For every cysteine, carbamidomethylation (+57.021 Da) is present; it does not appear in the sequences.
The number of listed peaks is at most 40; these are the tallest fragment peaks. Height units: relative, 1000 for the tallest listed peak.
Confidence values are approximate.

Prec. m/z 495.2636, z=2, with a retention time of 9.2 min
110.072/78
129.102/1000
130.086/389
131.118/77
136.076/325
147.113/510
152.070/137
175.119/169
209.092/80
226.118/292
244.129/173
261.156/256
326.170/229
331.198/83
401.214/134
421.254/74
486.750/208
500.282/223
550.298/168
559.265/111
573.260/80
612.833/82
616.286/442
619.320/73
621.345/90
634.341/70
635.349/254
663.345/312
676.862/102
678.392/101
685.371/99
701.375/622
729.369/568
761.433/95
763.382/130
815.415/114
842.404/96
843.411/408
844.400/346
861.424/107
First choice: RICEGINK
Match confidence: very strong
Mods: only the fixed ones; Formula: C40H72N14O13S; Calculated monoisotopic mass: 988.5124 Da; Cleavages seen: 4 of 7; Protein match: Tumor necrosis factor alpha-induced protein 8-like protein 3 (TNFAIP8L3, Q5GJ75); Location: 278-285; Taxon: Homo sapiens
Annotated peaks:
* 147.113 = y1 +K
* 261.156 = y2 +N
* 559.265 = b4
* 616.286 = b5 +G
* 729.369 = b6 +I
* 843.411 = b7 +N
* 129.102 = y1-18
* 130.086 = y1-17
* 244.129 = y2-17
* 701.375 = a6
* 815.415 = a7
* 486.750 = p-17^2+
Looks chimeric with: AGVETTTPSK (2+, m/z 495.76): y3 331.198, y6 634.341, y7 763.382, b9 844.400

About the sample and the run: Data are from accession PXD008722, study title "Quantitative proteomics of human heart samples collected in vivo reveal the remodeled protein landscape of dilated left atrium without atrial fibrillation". The origin of the sample is Homo sapiens. Digestion protease: trypsin. The mass spectrometer used was Q Exactive, with HCD as the fragmentation method.